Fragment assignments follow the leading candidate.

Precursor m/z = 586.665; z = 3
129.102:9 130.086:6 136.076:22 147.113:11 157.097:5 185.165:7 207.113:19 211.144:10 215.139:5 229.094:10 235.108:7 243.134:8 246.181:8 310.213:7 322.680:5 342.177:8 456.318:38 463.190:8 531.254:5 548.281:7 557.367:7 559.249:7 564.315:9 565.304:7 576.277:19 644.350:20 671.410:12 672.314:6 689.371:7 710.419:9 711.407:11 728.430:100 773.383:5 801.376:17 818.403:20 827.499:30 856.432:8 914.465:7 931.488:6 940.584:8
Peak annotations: y1 +K at 147.113; y2 +V at 246.181; y4 +PL at 456.318; y5 +T at 557.367; y6 +N at 671.410; y7 +G at 728.430; y8 +V at 827.499; y9 +L at 940.584; b2 +AY at 235.108; b4 +NN at 463.190; b5 +I at 576.277; b7 +LE at 818.403; b8 +L at 931.488; y1-H2O at 129.102; y1-NH3 at 130.086; y7-H2O at 710.419; y7-NH3 at 711.407; b5-NH3 at 559.249; b7-NH3 at 801.376; b8-NH3 at 914.465; a2 at 207.113; a5 at 548.281; int. VG at 157.097; int. PL at 211.144; int. LE-CO at 215.139; int. NN at 229.094; int. LE at 243.134; int. PLV at 310.213; int. NNI at 342.177; imm(Y) at 136.076
Assignment: AYNNILELVGNTPLVK, confident, 99%
Chemical formula: C80H132N20O24; Theoretical neutral mass: 1756.9723 Da; Matched intensity: 85%; Cleavages seen: 11 of 15; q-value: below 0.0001; Protein match: Cystathionine beta-synthase (SAMN05192540_2633, A0A1H4QP09); Neutral mass: 1756.973 Da; Stretches of unproven order: A1-Y2, L6-E7, P13-L14

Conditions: The sample under study is from Maribacter sp. MAR_2009_72. Experimental condition: strain: MAR_2009_72 (DSM 29384); material: cells; medium: HaHa_100V with 0.3 g/L casamino acids; treatment: galactose; dose: 2 g/L; time: harvest at OD600 0.25. Peptides were produced with trypsin as the protease. Fragment spectra were generated by HCD and measured on Q Exactive HF.